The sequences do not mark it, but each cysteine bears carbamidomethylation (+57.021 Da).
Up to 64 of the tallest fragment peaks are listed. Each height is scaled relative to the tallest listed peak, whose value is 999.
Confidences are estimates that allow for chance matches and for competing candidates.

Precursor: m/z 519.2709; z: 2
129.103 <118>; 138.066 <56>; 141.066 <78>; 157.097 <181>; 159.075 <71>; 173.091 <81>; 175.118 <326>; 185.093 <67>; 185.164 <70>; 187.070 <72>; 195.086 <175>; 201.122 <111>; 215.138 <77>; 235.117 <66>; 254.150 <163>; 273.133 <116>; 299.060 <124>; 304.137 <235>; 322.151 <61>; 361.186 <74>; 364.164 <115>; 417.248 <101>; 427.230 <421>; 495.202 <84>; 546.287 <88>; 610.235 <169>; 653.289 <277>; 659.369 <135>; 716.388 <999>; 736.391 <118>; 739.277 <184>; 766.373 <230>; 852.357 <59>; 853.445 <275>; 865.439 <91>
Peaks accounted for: 175.118 [y1]; 417.248 [y3]; 546.287 [y4]; 659.369 [y5]; 716.388 [y6]; 853.445 [y7]; 427.230 [y7^2]; 185.093 [b2]; 322.151 [b3]; 304.137 [b3-H2O]; 157.097 [a2]; 195.086 [int(HG)]; 235.117 [int(PH)]
Suggested sequence: SPHGLELER
Confidence: firm
Also possible: none
PTMs: none
Calculated mass: 1036.5302 Da
Error: -2.8 ppm
Share of listed intensity explained: 55%
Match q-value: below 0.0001
Protein match: Collagen alpha-1(XVIII) chain (Col18a1, A0A8I6GLR1)
Protein positions: 648-656
Precursor neutral mass: 1036.527 Da
Residues whose order the peaks leave open: S1-P2, L7-E8

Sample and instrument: Origin (species): Rattus norvegicus. Digestion enzyme: trypsin. Run on Q Exactive.